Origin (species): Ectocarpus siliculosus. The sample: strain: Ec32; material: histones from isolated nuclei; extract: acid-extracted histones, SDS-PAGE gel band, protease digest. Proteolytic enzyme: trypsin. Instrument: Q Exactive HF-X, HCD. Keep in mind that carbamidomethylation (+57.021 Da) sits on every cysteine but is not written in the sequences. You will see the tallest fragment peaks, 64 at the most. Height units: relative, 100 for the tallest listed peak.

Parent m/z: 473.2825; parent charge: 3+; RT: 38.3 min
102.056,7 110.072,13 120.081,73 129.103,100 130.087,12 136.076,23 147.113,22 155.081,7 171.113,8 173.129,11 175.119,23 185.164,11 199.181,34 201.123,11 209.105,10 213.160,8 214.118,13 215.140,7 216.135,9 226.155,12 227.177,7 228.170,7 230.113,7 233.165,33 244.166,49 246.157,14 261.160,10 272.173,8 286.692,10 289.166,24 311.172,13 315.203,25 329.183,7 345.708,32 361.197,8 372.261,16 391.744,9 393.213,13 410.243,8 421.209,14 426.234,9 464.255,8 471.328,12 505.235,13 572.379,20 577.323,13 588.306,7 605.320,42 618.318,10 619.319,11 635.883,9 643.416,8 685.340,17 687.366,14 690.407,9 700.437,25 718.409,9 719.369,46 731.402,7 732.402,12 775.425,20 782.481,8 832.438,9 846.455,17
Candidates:
1. FGRPFLGATVKPK (99%)
Calculated monoisotopic mass: 1416.8242 Da; Precursor mass error: +1.1 ppm; Cleavages seen: 10 of 12; Protein match: Ribulose bisphosphate carboxylase large chain (rbcL, P24313)
Interpreted peaks:
ion	m/z
y1	147.11
y2	244.17
y3	372.26
y4	471.33
y5	572.38
y5^2	286.69
y6	643.42
y7	700.44
y12^2	635.88
b3	361.20
b5	605.32
b6	718.41
b7	775.43
b8	846.46
y1-18	129.10
y1-17	130.09
y2-18	226.16
a5	577.32
a6	690.41
int(GAT)	230.11
int(GATV)	329.18
Imm-F	120.08